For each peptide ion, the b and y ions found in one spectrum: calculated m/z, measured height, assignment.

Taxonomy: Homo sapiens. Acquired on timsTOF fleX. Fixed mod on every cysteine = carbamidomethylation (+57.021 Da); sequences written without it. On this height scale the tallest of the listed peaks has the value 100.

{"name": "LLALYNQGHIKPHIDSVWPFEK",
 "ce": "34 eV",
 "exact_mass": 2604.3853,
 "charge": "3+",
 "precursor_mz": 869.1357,
 "peaks": [[298.213,7,"b3"],[411.297,30,"b4"],[626.364,59,"b11++"],[677.843,100,"y11++"],[706.356,28,"y5"],[741.891,9,"y12++"],[895.473,37,"y15++"],[959.502,48,"y16++"],[1010.542,37,"b9"],[1016.524,63,"y17++"],[1098.055,35,"y18++"],[1120.567,41,"y9"],[1123.626,34,"b10"],[1154.597,39,"y19++"],[1190.116,55,"y20++"],[1251.721,7,"b11"],[1354.679,18,"y11"]]}

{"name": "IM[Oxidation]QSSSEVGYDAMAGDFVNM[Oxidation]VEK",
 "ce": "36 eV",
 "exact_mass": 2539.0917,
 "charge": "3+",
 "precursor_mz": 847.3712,
 "peaks": [[261.127,56,"b2"],[375.224,17,"y3"],[389.185,67,"b3"],[441.723,41,"y7++"],[476.217,40,"b4"],[499.237,44,"y8++"],[522.259,17,"y4"],[527.747,53,"y9++"],[563.249,45,"b5"],[563.266,45,"y10++"],[628.786,38,"y11++"],[636.302,48,"y5"],[650.281,42,"b6"],[735.371,54,"y6"],[779.324,53,"b7"],[803.350,100,"y14++"],[831.861,38,"y15++"],[878.392,52,"b8"],[881.395,38,"y16++"],[882.439,18,"y7"],[935.414,47,"b9"],[997.466,84,"y8"],[1054.487,74,"y9"],[1098.477,35,"b10"],[1125.525,65,"y10"],[1213.504,22,"b11"],[1256.565,56,"y11"],[1284.541,37,"b12"],[1327.602,13,"y12"],[1415.582,26,"b13"],[1442.629,6,"y13"]]}

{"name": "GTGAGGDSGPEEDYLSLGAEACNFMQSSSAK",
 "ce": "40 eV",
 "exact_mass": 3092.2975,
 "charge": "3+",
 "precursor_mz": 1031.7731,
 "peaks": [[392.214,73,"y4"],[479.246,18,"y5"],[516.205,10,"b7"],[580.247,62,"y10++"],[607.305,48,"y6"],[800.858,100,"y15++"],[886.354,32,"b11"],[999.456,65,"y9"],[1159.487,59,"y10"],[1293.487,20,"b14"],[1493.603,52,"b16"]]}

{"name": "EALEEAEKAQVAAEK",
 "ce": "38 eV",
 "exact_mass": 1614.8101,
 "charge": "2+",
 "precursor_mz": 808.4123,
 "peaks": [[572.256,100,"b5"],[645.357,47,"y6"],[716.394,65,"y7"],[772.336,92,"b7"],[900.431,41,"b8"],[973.531,67,"y9"],[1044.568,32,"y10"],[1099.527,56,"b10"],[1198.595,14,"b11"],[1486.775,14,"y14"]]}

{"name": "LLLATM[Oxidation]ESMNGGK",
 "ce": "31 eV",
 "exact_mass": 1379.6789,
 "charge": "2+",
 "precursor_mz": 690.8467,
 "peaks": [[375.199,94,"y4"],[411.297,94,"b4"],[506.239,53,"y5"],[593.271,100,"y6"],[659.380,73,"b6"],[722.314,68,"y7"],[788.422,16,"b7"],[869.349,45,"y8"],[970.397,84,"y9"],[1006.495,15,"b9"],[1041.434,50,"y10"],[1154.518,55,"y11"]]}

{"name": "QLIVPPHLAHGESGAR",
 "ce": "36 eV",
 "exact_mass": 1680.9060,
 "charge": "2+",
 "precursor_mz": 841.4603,
 "peaks": [[355.234,100,"b3"],[390.210,50,"y4"],[784.370,52,"y8"],[1106.647,11,"b10"],[1228.618,24,"y12"]]}

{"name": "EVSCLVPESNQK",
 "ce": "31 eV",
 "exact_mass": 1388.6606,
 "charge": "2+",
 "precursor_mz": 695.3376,
 "peaks": [[589.265,96,"b5"],[688.333,16,"b6"],[702.342,100,"y6"],[785.386,35,"b7"],[801.410,75,"y7"],[914.494,40,"y8"]]}

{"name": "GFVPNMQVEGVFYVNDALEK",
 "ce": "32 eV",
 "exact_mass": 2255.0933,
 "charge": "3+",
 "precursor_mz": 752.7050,
 "peaks": [[304.166,47,"b3"],[345.177,29,"y6++"],[389.239,19,"y3"],[394.711,41,"y7++"],[460.277,42,"y4"],[515.261,8,"b5"],[549.777,100,"y9++"],[575.304,35,"y5"],[689.346,62,"y6"],[692.343,43,"y12++"],[774.360,25,"b7"],[788.415,49,"y7"],[871.427,48,"y15++"],[873.429,42,"b8"],[951.478,34,"y8"],[976.975,80,"y17++"],[1002.471,19,"b9"],[1026.509,37,"y18++"],[1059.493,39,"b10"],[1098.547,46,"y9"],[1158.561,11,"b11"],[1197.615,31,"y10"],[1254.636,28,"y11"],[1305.630,7,"b12"]]}

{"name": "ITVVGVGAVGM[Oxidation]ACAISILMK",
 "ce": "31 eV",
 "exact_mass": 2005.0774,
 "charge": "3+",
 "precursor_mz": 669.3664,
 "peaks": [[391.237,80,"y3"],[468.256,67,"y8++"],[470.297,67,"b5"],[504.321,55,"y4"],[569.366,79,"b6"],[577.293,80,"y10++"],[591.353,54,"y5"],[690.856,99,"y13++"],[697.424,12,"b8"],[704.438,12,"y6"],[719.367,79,"y14++"],[768.901,74,"y15++"],[775.475,74,"y7"],[797.412,100,"y16++"],[846.946,76,"y17++"],[935.505,68,"y8"],[947.004,70,"y19++"],[1000.550,26,"b11"],[1006.542,99,"y9"],[1071.587,46,"b12"],[1210.599,16,"y11"]]}

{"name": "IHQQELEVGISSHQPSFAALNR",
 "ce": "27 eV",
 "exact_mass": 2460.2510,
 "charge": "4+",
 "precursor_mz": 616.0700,
 "peaks": [[251.150,34,"b2"],[289.162,29,"y2"],[379.209,32,"b3"],[402.246,37,"y3"],[438.240,32,"y8++"],[439.722,63,"b7++"],[473.283,26,"y4"],[489.256,45,"b8++"],[507.267,26,"b4"],[517.767,45,"b9++"],[544.320,19,"y5"],[570.799,48,"y10++"],[574.309,32,"b10++"],[614.315,65,"y11++"],[636.310,33,"b5"],[657.831,77,"y12++"],[691.389,20,"y6"],[714.373,37,"y13++"],[742.884,43,"y14++"],[749.394,71,"b6"],[792.418,100,"y15++"],[793.900,50,"b14++"],[856.939,32,"y16++"],[875.473,46,"y8"],[878.437,52,"b7"],[977.505,16,"b8"],[1003.532,25,"y9"],[1030.513,38,"b19++"],[1034.526,28,"b9"],[1314.655,14,"y12"]]}

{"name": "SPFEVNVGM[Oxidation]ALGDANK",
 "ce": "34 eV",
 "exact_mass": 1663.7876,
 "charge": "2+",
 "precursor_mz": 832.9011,
 "peaks": [[447.220,74,"y4"],[461.203,40,"b4"],[504.241,58,"y5"],[560.271,79,"b5"],[617.325,18,"y6"],[674.314,100,"b6"],[773.383,95,"b7"],[830.404,48,"b8"],[835.398,77,"y8"],[892.419,69,"y9"],[991.488,21,"y10"],[1105.531,48,"y11"],[1161.561,68,"b11"],[1204.599,63,"y12"],[1333.609,29,"b13"],[1333.642,24,"y13"],[1404.646,36,"b14"],[1480.710,36,"y14"]]}

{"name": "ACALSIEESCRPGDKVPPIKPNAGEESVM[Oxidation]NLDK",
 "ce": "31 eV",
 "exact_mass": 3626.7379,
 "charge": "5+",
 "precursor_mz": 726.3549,
 "peaks": [[303.112,80,"b3"],[375.224,46,"y3"],[616.312,29,"b6"],[636.302,30,"y5"],[710.325,79,"y13++"],[735.371,62,"y6"],[774.372,88,"y14++"],[822.403,100,"y7"],[837.882,37,"b15++"],[879.441,50,"y16++"],[887.417,67,"b16++"],[927.967,71,"y17++"],[951.445,40,"y8"],[1080.488,47,"y9"],[1137.509,28,"y10"]]}

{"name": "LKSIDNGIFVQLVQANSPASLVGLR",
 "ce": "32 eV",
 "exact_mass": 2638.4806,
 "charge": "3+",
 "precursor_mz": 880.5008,
 "peaks": [[288.203,57,"y2"],[345.224,83,"y3"],[406.753,100,"y8++"],[444.293,38,"y4"],[450.269,46,"y9++"],[494.777,72,"b9++"],[542.809,92,"y11++"],[557.377,35,"y5"],[606.838,63,"y12++"],[608.340,71,"b11++"],[644.409,45,"y6"],[656.373,28,"y13++"],[664.882,58,"b12++"],[671.372,42,"b6"],[714.417,64,"b13++"],[715.446,55,"y7"],[776.944,58,"y15++"],[778.446,77,"b14++"],[812.499,65,"y8"],[813.964,85,"b15++"],[841.478,49,"b8"],[870.986,43,"b16++"],[899.531,75,"y9"],[900.012,45,"y17++"],[914.502,92,"b17++"],[988.546,36,"b9"],[998.547,74,"b19++"],[1013.574,78,"y10"],[1042.087,69,"y20++"],[1084.611,56,"y11"],[1087.615,19,"b10"],[1098.605,54,"b21++"],[1099.600,42,"y21++"],[1148.139,54,"b22++"],[1176.650,68,"b23++"],[1212.670,25,"y12"],[1215.673,73,"b11"],[1311.738,9,"y13"],[1328.757,33,"b12"],[1427.826,36,"b13"]]}